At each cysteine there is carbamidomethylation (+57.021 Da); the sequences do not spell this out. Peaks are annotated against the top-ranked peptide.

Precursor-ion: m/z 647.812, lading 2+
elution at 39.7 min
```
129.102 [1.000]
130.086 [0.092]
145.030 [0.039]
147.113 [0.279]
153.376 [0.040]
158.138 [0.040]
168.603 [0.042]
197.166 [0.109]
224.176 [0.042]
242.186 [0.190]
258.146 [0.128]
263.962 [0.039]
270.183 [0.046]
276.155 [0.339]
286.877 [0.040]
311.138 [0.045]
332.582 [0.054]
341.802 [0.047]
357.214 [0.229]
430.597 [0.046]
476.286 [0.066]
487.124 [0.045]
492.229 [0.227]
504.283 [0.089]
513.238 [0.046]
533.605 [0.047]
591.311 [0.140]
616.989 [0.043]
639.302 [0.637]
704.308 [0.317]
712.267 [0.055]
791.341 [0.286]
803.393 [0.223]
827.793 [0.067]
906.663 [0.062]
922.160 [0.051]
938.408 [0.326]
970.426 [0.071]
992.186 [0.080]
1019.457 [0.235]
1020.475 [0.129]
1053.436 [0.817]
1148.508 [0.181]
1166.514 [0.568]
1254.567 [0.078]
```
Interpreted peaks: 147.11: y1+; 276.16: y2+; 492.23: y4+; 704.31: y6+; 791.34: y7+; 938.41: y8+; 1053.44: y9+; 1166.51: y10+; 242.19: b2+; 357.21: b3+; 504.28: b4+; 591.31: b5+; 803.39: b7+; 1019.46: b9+; 1148.51: b10+; 129.10: y1-H2O+; 130.09: y1-NH3+; 258.15: y2-H2O+; 224.18: b2-H2O+; 476.29: a4+; 639.30: parent-NH3++
Peptide candidates:
- KLDFSPDSEEK: secure
Mods: none
Molecular formula: C56H87N13O22
Calculated monoisotopic mass: 1293.6089 Da
Matched intensity: 82%
Bond coverage: 8 of 10
Organism: Schizosaccharomyces pombe
Order not fixed by the main ion series: P6-D7, S8-E9

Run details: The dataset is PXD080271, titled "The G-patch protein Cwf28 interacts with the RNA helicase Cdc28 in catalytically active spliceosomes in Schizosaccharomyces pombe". The sample was obtained from Schizosaccharomyces pombe. Sample conditions: strain: h- cwf28-TAP::KanMX4; genotype: Cwf28 C-terminally TAP-tagged; material: tandem affinity purification eluate from cells; treatment: bait: Cwf28-TAP; medium: YE + 5S, 32 °C; extract: tandem affinity purification, tryptic digest. The enzyme used for digestion was trypsin. The fragmentation method was HCD, and the measurements were made on LTQ Orbitrap Elite.